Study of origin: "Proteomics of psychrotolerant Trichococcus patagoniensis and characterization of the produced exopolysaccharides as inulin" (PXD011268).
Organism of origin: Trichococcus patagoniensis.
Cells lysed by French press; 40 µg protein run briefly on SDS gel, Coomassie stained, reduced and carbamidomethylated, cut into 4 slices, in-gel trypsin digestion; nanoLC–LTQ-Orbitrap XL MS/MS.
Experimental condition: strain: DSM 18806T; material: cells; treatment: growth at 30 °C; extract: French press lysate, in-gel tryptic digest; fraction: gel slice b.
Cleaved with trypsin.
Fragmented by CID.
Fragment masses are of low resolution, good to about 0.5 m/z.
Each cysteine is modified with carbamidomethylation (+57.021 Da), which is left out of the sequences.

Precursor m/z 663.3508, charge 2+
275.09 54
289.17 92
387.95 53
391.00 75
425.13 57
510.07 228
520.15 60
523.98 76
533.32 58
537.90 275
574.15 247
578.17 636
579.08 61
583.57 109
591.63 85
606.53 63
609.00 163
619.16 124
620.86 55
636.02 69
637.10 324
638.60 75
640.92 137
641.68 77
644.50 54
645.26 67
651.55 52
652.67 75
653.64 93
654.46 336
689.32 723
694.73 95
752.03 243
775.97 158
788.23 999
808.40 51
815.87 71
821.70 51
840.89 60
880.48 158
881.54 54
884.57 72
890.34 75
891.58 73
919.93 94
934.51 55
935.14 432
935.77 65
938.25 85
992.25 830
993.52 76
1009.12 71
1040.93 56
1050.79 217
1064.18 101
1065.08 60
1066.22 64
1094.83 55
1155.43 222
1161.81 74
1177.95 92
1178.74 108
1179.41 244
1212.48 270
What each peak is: 788.23 -> y6, 992.25 -> y8, 689.32 -> y5, 578.17 -> y9++, 935.14 -> y7, 654.46 -> precursor-H2O++, 637.10 -> b6, 537.90 -> b5, 1212.48 -> y10, 574.15 -> y4, 1179.41 -> b10, 752.03 -> b7, 510.07 -> a5, 1155.43 -> y9, 619.16 -> b6-H2O, 938.25 -> b8, 391.00 -> b4, 520.15 -> b5-H2O, 275.09 -> y2, 387.95 -> y3
Ranked matches: {"IGYGFVDWLQK": "secure, 99%"}
Elemental formula: C65H92N14O16 | Theoretical neutral mass: 1324.6816 Da | Explained intensity: 64% | Bonds covered: 10 of 10 | Protein match: Phosphomannomutase (C8U37_10129, A0A2T5IQT0) | Protein positions: 38-48 | Organism: Trichococcus patagoniensis | Precursor neutral mass: 1324.687 Da | Order not fixed by the main ion series: none